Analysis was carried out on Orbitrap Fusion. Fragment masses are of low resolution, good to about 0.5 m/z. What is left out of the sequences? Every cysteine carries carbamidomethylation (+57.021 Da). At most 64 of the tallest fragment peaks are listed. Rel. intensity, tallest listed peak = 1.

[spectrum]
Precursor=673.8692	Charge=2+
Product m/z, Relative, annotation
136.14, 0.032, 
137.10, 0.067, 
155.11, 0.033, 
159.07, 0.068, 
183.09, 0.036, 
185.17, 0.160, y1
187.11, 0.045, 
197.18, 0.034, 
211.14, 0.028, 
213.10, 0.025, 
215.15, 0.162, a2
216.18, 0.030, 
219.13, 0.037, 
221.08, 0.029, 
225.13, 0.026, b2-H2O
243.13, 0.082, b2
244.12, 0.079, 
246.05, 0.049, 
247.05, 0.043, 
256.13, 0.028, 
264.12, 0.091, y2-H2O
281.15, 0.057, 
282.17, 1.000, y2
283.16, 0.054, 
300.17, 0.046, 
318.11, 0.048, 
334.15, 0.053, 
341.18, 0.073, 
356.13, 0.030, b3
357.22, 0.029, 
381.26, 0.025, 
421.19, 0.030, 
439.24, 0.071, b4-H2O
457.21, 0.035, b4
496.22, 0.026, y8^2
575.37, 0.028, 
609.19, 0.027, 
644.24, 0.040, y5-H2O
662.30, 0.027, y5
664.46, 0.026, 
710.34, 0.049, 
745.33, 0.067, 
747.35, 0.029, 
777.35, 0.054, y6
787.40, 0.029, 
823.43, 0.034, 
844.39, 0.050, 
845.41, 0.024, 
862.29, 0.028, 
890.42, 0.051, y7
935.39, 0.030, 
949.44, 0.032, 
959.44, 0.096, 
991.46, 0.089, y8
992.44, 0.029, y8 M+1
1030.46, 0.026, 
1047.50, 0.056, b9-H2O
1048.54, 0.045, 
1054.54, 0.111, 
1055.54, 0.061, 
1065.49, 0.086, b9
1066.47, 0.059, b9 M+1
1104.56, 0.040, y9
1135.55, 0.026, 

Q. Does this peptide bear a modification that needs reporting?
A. Yes, record a heavy SILAC label on K8 and a heavy SILAC label on R11.

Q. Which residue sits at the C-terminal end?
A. That is arginine (R).

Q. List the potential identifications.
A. ELLTLDEK[+8.0142]DPR[+10.0083] (0.99)